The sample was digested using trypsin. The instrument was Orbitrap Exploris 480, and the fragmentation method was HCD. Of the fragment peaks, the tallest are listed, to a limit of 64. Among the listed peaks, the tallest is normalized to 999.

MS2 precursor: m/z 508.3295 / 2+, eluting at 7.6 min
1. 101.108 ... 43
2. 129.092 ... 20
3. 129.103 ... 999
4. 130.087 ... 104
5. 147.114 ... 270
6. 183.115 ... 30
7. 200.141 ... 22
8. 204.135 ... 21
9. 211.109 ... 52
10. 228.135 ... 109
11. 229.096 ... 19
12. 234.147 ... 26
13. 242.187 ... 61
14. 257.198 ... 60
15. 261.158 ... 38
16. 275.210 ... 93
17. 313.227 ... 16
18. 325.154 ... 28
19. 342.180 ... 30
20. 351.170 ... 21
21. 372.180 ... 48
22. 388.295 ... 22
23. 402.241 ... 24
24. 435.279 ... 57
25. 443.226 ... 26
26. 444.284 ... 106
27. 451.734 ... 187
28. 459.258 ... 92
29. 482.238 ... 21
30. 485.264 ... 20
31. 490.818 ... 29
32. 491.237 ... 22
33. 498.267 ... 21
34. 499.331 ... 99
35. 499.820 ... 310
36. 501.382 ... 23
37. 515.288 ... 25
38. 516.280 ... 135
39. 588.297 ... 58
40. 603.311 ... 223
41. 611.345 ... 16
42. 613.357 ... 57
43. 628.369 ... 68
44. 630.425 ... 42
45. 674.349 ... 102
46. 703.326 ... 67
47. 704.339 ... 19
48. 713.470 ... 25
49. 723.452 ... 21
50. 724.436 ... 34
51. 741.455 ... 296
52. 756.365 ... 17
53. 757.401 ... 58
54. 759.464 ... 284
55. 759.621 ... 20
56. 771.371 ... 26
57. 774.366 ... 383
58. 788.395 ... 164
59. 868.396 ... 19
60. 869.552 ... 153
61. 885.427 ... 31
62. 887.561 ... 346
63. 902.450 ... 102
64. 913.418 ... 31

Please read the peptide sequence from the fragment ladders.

With m/z 508.3295 and charge 2+, the precursor has a neutral mass of 1014.644 Da.

y series, reading in from the C-terminus, initial value water plus a proton (19.018):
y1 147.114: +128.096 = K
y2 275.210: +128.096 = K
y3 388.295: +113.085 = L/I
y4 501.382: +113.087 = L/I
y5 630.425: +129.043 = E
y6 759.464: +129.039 = E
y7 887.561: +128.097 = K
From the last y ion up to MH+: 128.09 = K

b ladder as read from the N-terminus, with a proton (1.007) as the base:
b2 257.198: +256.191 = a mass that would fit K + K
b4 515.288: +258.090 = a mass that would fit E + E
b5 628.369: +113.081 = L/I
b6 741.455: +113.086 = L/I
b7 869.552: +128.097 = K
(MH+ - H2O) less the final b ion: 128.09 = K

Record: peptide KKEELLKK, matched; mass 1014.644 Da, calculated. The masses do not tell L from I, so that choice is not read from the ladders.

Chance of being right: 99%
Matched peaks: 101.108: a1, 129.103: y1-H2O, 130.087: y1-NH3, 147.114: y1, 242.187: int LK, 257.198: b2, 275.210: y2, 372.180: int EEL, 388.295: y3, 435.279: b7++, 444.284: y7++, 485.264: int EELL, 499.331: parent-H2O++, 499.820: parent-NH3++, 501.382: y4, 515.288: b4, 611.345: b5-NH3, 628.369: b5, 630.425: y5, 723.452: b6-H2O, 724.436: b6-NH3, 741.455: b6, 759.464: y6, 869.552: b7, 887.561: y7
Likely also present: LNNASGPTGGK [z=2] - 204.135: y2, 228.135: b2, 261.158: y3, 342.180: b3, 459.258: y5, 516.280: y6, 603.311: y7, 674.349: y8, 788.395: y9